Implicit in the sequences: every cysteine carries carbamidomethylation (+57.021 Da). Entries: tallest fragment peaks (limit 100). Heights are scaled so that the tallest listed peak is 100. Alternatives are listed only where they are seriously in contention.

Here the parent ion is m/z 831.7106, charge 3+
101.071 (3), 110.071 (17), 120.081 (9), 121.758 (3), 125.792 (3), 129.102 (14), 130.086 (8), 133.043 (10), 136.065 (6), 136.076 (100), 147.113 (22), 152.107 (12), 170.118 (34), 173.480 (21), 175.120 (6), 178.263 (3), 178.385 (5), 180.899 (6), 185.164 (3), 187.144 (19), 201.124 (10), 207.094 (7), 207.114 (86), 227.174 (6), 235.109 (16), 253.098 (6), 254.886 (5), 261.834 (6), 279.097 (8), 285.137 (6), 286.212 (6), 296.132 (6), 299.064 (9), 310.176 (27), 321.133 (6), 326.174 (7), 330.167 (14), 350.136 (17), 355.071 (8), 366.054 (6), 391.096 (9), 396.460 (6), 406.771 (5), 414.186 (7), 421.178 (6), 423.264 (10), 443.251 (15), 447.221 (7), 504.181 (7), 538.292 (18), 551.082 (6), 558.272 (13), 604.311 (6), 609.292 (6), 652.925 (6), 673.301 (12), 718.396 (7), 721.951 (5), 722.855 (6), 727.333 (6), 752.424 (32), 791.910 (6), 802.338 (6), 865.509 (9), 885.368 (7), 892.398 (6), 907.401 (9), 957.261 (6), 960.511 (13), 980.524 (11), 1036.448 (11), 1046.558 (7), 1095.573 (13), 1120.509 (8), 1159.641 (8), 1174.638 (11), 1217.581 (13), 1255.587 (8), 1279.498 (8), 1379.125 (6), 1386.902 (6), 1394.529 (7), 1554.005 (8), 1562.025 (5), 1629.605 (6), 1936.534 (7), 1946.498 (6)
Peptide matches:
* AYDATTHFETTCDDIK[hydroxyisobutyryl]DIYK	90%
Formula: C109H161N25O40S
Theoretical neutral mass: 2492.1053 Da
Precursor mass error: +1.9 ppm
Matched intensity: 53%
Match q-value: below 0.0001
Fragment assignments:
110.071  H immonium
120.081  F immonium
129.102  y1-H2O
130.086  y1-NH3
133.043  C(cam) immonium
136.076  Y immonium
147.113  y1
207.114  a2
235.109  b2
279.097  int YD
285.137  int HF
310.176  y2
330.167  int K[hydroxyisobutyryl]D
350.136  b3
391.096  int CDD
421.178  b4
423.264  y3
443.251  int DIK[hydroxyisobutyryl]
504.181  int CDDI
538.292  y4
752.424  y5
865.509  y6
907.401  b8
980.524  y7
1036.448  b9
1095.573  y8
1255.587  y9

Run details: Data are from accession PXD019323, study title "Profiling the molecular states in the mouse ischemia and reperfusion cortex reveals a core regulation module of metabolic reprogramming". The sample is from Mus musculus. Digestion of the proteins employed trypsin. Instrument: Q Exactive Plus; fragmentation: HCD.